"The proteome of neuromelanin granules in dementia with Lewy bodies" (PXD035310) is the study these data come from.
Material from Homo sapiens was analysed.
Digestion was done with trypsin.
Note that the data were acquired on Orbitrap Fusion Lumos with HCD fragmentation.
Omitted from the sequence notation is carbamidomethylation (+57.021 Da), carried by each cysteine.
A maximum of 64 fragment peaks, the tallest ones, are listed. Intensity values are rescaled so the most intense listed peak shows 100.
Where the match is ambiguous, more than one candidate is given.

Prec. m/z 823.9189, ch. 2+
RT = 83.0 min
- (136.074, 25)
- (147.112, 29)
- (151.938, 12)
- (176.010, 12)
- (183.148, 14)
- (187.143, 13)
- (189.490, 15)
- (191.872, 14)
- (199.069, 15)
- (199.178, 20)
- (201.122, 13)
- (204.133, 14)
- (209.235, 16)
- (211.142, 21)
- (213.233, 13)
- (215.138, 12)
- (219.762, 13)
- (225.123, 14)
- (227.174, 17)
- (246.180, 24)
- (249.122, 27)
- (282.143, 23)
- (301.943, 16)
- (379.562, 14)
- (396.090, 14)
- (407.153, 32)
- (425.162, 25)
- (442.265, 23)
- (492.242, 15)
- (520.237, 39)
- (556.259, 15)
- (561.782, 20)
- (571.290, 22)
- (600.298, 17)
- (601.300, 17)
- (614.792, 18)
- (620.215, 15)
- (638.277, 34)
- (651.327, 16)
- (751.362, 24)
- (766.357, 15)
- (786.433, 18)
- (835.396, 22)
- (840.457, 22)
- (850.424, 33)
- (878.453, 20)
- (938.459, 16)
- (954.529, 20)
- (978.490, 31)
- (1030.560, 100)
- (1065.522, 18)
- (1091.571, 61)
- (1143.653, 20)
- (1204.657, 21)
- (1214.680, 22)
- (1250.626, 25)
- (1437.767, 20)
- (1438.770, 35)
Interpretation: EPESILQVLSQM(+15.99)EK [secure]
Mods: oxidation on M12; Calculated monoisotopic mass: 1645.8233 Da; Error: -0.0 ppm; Bonds covered: 7 of 13; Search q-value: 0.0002; Organism: Homo sapiens; Measured neutral mass: 1645.823 Da
Peak assignments: 147.112 [y1], 425.162 [b4-18], 442.265 [int(SILQ)], 556.259 [b5], 638.277 [y5], 651.327 [b6-18], 751.362 [y6], 786.433 [y7-64], 850.424 [y7], 878.453 [b8-18], 978.490 [y8], 1091.571 [y9], 1204.657 [y10]